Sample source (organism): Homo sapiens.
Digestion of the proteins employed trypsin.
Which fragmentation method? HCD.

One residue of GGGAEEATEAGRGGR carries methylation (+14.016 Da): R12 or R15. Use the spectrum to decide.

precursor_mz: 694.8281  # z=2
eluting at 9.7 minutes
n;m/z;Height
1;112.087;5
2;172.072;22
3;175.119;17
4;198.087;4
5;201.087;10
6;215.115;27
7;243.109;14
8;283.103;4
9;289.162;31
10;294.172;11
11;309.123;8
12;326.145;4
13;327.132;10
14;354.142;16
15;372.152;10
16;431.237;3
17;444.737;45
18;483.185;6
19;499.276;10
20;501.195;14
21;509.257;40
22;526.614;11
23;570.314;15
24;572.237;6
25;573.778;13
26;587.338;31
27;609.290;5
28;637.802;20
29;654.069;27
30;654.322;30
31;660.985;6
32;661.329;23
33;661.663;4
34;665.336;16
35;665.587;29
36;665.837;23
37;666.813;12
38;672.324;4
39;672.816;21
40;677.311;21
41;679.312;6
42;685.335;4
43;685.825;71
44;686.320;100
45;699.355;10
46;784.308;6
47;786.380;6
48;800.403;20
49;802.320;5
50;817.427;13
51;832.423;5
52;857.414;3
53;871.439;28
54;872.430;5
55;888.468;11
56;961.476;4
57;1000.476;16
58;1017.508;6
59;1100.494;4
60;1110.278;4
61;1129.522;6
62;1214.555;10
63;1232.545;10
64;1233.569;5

GGGAEEATEAGR[Methyl]GGR, with R12 as the site. The modification must be on R12, not on R15, to fit y1 at 175.119, y3 at 289.162 and b12 at 1100.494.

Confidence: 99%
Fragment annotation: 686.320 = precursor-NH3 2+, 685.825 = precursor-H2O 2+, 444.737 = y9 2+, 509.257 = y10 2+, 289.162 = y3, 587.338 = y6, 871.439 = y9-NH3, 215.115 = y2-NH3, 172.072 = b3, 800.403 = y8-NH3, 637.802 = y13 2+, 175.119 = y1, 354.142 = b5-H2O, 1000.476 = y10-NH3, 570.314 = y6-NH3, 243.109 = b4, 501.195 = b6, 817.427 = y8, 573.778 = y11 2+, 888.468 = y9, 201.087 = AE internal, 699.355 = y7-NH3, 499.276 = y5-NH3, 372.152 = b5, 1129.522 = y11-NH3, 483.185 = b6-H2O, 572.237 = b7, 1017.508 = y10, 784.308 = b9-H2O, 112.087 = immonium R-NH3, 802.320 = b9, 609.290 = y12 2+, 1100.494 = b12